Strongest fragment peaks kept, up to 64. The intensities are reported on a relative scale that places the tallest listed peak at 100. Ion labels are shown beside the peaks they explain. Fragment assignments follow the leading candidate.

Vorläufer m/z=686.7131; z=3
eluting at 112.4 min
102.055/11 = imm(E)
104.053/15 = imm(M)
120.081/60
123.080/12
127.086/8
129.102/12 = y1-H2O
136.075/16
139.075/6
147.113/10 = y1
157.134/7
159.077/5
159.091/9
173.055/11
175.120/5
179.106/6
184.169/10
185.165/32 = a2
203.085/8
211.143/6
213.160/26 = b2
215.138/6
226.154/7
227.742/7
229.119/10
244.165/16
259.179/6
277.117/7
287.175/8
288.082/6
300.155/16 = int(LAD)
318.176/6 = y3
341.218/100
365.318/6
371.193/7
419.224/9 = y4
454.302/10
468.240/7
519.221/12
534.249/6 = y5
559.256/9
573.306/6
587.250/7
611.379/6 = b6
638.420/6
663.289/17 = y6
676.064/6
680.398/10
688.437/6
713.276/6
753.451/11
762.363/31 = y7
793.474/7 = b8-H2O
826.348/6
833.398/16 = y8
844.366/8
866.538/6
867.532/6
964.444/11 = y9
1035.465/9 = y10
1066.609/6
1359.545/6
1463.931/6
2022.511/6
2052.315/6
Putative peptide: LVLADVLSVLAMAVEDTGNK (high)
Monoisotopic mass: 2057.1078 Da | Cleavages seen: 11 of 19 | Protein match: 26S proteasome non-ATPase regulatory subunit 2 (A0A3Q8QF83) | Neutral mass: 2057.117 Da | Order not fixed by the main ion series: L1-V2, L3-V6, L7-L10, G18-N19

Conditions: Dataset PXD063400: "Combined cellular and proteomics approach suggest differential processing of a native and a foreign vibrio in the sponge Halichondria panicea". Origin (species): Halichondria panicea. The sample: material: dissociated sponge cells. The digest was prepared with trypsin. For these measurements the instrument was Q Exactive Plus and fragmentation was done by HCD.